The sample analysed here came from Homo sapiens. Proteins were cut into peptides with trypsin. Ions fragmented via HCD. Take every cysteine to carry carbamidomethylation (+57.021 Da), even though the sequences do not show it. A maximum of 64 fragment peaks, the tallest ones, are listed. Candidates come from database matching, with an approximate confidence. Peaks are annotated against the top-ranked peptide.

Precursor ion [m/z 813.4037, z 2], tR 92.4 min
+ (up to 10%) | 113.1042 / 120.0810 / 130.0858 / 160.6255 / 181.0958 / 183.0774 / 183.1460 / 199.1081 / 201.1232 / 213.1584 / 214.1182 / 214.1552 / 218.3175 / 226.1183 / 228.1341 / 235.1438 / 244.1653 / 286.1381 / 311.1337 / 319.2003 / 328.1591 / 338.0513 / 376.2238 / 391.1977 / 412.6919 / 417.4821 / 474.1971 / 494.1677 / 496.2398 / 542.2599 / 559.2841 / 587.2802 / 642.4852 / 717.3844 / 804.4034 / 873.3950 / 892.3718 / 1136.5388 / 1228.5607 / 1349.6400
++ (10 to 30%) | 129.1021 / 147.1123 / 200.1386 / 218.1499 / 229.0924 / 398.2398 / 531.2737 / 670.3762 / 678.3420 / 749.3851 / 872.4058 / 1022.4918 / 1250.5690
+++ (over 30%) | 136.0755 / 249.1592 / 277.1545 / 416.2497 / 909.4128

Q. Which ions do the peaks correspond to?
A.
y4	416.2497
a2	249.1592
b2	277.1545
y8	909.4128
imm Y	136.0755
y7	749.3851
y1-H2O	129.1021
y9	1022.4918
y2	218.1499
y2-H2O	200.1386
y11	1250.5690
y6	678.3420
y4-H2O	398.2398
y1	147.1123
int NN	229.0924
y5	531.2737
y12	1349.6400
int VN	214.1182
int NI	228.1341
y10	1136.5388
imm F	120.0810
precursor-H2O++	804.4034
b6	717.3844
b5-NH3	587.2802
y8-NH3	892.3718
int PT-H2O	181.0958
y3	319.2003
int VNN	328.1591
int CAFD	494.1677
int PT	199.1081
b3	376.2238
y2-NH3	201.1232
y1-NH3	130.0858
int LV	213.1584

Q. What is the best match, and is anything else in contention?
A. YLVNNICAFDPTAK
Estimated confidence: secure